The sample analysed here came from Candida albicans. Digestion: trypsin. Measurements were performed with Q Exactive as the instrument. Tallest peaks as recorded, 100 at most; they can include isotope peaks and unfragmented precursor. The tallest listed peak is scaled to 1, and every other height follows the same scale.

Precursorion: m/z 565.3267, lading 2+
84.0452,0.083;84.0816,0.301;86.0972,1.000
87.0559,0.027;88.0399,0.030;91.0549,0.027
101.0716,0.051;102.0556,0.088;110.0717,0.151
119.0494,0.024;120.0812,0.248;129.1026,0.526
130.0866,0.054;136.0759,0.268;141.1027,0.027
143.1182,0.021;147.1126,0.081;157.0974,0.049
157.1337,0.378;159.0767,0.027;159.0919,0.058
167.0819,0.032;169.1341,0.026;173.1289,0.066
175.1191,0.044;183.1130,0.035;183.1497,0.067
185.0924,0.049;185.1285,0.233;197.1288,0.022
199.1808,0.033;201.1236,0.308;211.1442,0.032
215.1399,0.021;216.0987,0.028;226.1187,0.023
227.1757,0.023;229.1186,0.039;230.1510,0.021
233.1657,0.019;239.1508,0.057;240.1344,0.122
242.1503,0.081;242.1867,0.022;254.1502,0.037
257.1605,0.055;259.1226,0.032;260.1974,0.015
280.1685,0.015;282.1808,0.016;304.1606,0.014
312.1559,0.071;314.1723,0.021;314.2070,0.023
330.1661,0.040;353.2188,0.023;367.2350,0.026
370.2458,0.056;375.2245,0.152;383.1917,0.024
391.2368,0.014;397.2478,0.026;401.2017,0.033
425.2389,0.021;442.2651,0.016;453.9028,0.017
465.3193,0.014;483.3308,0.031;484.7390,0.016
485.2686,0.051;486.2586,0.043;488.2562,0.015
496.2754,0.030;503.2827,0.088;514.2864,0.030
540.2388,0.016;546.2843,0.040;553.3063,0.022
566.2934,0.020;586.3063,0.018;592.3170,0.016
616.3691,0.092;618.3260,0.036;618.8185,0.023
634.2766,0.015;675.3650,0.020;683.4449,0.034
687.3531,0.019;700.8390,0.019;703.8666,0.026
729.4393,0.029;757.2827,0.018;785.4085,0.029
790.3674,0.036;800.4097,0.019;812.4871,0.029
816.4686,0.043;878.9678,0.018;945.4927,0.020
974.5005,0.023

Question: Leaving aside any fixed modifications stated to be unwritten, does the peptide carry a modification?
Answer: Modifications to report: none.

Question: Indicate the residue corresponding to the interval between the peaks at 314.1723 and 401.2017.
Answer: The spacing comes out at 87.0294. That corresponds to serine (S), residue mass 87.0320.

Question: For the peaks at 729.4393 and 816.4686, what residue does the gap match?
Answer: A gap of 87.0293 fits serine (S), residue mass 87.0320.

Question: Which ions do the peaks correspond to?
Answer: 375.2245: y3 +KLD; 503.2827: y4 +Q; 616.3691: y5 +I; 729.4393: y6 +L; 816.4686: y7 +S; 185.1285: b2 +AL; 314.1723: b3 +E; 401.2017: b4 +S; 514.2864: b5 +L; 442.2651: b8++ +IQK; 229.1186: y2-H2O; 485.2686: y4-H2O; 486.2586: y4-NH3; 383.1917: b4-H2O; 496.2754: b5-H2O; 157.1337: a2; 312.1559: internal LES-H2O; 314.2070: internal SLI; 330.1661: internal LES; 370.2458: internal IQK; 483.3308: internal LIQK; 84.0452: imm(E-H2O); 84.0816: imm(K-NH3); 86.0972: imm(L/I); 88.0399: imm(D); 101.0716: imm(Q); 102.0556: imm(E)

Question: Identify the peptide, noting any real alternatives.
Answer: ALESLIQKLD 99%

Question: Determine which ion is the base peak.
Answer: That's imm(L/I) at m/z 86.0972, in other words the immonium ion of leucine or isoleucine.

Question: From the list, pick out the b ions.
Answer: b2, b3, b4, b5 and b8.